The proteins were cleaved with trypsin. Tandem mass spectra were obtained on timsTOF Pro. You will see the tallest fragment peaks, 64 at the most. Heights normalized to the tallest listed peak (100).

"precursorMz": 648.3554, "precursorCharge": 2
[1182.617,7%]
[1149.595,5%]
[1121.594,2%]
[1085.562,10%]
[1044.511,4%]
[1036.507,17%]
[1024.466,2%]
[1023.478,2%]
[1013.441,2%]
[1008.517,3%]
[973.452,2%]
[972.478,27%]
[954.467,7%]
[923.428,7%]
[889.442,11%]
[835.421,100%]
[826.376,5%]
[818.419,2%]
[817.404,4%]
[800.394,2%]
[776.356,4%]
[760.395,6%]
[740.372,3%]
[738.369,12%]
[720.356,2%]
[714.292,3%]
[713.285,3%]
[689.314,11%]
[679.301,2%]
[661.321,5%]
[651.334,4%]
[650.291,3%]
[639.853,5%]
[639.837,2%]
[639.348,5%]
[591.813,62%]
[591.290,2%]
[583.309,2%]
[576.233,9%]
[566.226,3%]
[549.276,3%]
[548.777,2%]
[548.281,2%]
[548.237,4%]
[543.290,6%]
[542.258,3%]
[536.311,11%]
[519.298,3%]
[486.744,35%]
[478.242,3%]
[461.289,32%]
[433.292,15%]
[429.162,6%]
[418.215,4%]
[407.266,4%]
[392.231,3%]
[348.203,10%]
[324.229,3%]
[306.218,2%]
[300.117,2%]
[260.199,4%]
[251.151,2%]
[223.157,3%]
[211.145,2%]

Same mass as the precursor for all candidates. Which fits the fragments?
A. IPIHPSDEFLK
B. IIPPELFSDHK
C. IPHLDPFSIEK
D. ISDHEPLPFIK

Answer: A
The number of matched b and y ions is 20 for A, 6 for B, 10 for C and 8 for D.

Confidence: 99%
Peak identities: {"211.15": "b(2)", "223.16": "IH-CO internal", "251.15": "IH internal", "260.20": "y(2)", "306.22": "b(3)-H2O", "324.23": "b(3)", "348.20": "PIH internal", "407.27": "y(3)", "418.22": "y(7)++", "429.16": "PSDE internal", "433.29": "a(4)", "461.29": "b(4)", "486.74": "y(8)++", "536.31": "y(4)", "543.29": "y(9)++", "576.23": "PSDEF internal", "591.81": "y(10)++", "639.35": "parent-H2O++", "639.84": "parent-NH3++", "639.85": "parent-H2O++ 13C", "651.33": "y(5)", "689.31": "PSDEFL internal", "720.36": "y(6)-H2O", "738.37": "y(6)", "760.40": "b(7)", "817.40": "y(7)-H2O", "835.42": "y(7)", "889.44": "b(8)", "954.47": "y(8)-H2O", "972.48": "y(8)", "1008.52": "a(9)", "1036.51": "b(9)", "1085.56": "y(9)", "1121.59": "a(10)", "1149.60": "b(10)", "1182.62": "y(10)"}